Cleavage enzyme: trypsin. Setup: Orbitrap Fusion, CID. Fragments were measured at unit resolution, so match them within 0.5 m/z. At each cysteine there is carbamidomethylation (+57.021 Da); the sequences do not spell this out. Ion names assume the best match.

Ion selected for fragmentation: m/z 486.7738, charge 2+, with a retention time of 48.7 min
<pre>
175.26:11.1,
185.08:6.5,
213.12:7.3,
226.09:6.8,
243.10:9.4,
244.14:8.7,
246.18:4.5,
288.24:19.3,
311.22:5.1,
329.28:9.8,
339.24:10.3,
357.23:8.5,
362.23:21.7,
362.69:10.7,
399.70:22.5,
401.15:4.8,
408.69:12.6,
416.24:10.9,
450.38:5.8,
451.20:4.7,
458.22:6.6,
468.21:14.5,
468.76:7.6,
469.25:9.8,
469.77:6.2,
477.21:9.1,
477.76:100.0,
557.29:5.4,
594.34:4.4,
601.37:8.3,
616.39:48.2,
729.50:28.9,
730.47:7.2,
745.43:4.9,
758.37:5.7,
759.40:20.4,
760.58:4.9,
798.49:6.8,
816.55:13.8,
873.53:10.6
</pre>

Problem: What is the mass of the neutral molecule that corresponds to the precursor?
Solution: Taking the proton mass 1.00728 off the m/z and then multiplying by 2 gives 971.533 Da.

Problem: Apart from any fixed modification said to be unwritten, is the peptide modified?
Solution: The answer is no.

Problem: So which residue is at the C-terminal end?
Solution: Arginine (R).

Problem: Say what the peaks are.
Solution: 175.26 y1; 226.09 b3-18; 244.14 b3; 288.24 y2; 329.28 a4; 339.24 b4-18; 357.23 b4; 408.69 y7(2+); 416.24 y3; 458.22 a5; 468.21 b5-18; 477.76 p-18(2+); 557.29 b6; 616.39 y5; 729.50 y6; 730.47 y6+i; 816.55 y7; 873.53 y8

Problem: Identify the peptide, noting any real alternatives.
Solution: VGSLEAQLR [0.99]

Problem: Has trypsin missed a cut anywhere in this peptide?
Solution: Count: 0.

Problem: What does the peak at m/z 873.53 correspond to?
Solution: At m/z 873.53 the ion is y8, which denotes the last 8 residues (GSLEAQLR), charge 1+.

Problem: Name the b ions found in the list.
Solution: b3, b4 and b6.

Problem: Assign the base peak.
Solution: That's p-18(2+) at m/z 477.76, in other words the whole peptide after loss of water.